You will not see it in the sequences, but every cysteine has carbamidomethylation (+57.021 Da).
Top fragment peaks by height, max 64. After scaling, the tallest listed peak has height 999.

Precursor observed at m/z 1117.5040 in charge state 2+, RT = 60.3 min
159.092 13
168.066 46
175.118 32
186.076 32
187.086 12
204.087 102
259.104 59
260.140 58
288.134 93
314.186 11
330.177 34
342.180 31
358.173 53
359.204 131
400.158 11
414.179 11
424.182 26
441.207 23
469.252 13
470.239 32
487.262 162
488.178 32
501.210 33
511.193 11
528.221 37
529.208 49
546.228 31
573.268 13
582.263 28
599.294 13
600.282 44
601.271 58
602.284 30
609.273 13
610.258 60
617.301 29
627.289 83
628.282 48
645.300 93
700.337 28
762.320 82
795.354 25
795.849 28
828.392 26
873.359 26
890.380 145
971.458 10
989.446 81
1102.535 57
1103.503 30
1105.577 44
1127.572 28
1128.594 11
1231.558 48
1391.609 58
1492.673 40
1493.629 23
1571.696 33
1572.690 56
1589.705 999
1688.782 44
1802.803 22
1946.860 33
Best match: TWSGNVPTCELVQCDQPSR
Assignment confidence: 99%
Lower-ranked matches: none close
Mods: only the fixed ones | Calculated mass: 2232.9892 Da | Mass error: +1.9 ppm | Matched intensity: 80% | Bond coverage: 15 of 18 | Species: Dreissena polymorpha | Measured neutral mass: 2232.993 Da | Residues the ladder does not order: T1-W2, S3-G4, P17-S18
Peak labels: 175.12 [y1+ +R], 359.20 [y3+ +PS], 487.26 [y4+ +Q], 602.28 [y5+ +D], 762.32 [y6+ +C], 890.38 [y7+ +Q], 989.45 [y8+ +V], 1102.54 [y9+ +L], 1231.56 [y10+ +E], 1391.61 [y11+ +C], 1492.67 [y12+ +T], 1589.71 [y13+ +P], 795.35 [y13++], 1688.78 [y14+ +V], 1802.80 [y15+ +N], 1946.86 [y17+ +SG], 288.13 [b2+ +TW], 546.23 [b5+ +SGN], 645.30 [b6+ +V], 342.18 [y3-NH3+], 469.25 [y4-H2O+], 470.24 [y4-NH3+], 873.36 [y7-NH3+], 1571.70 [y13-H2O+], 1572.69 [y13-NH3+], 414.18 [b4-H2O+], 528.22 [b5-H2O+], 529.21 [b5-NH3+], 627.29 [b6-H2O+], 628.28 [b6-NH3+], 260.14 [a2+], 617.30 [a6+], 259.10 [int SGN], 358.17 [int SGNV], 488.18 [int PTCE], 700.34 [int PTCELV], 159.09 [imm W], 795.85 [y13++ isotope]

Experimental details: Derived from Dreissena polymorpha. Protein cleavage by trypsin. The mass spectrometer was Q Exactive HF.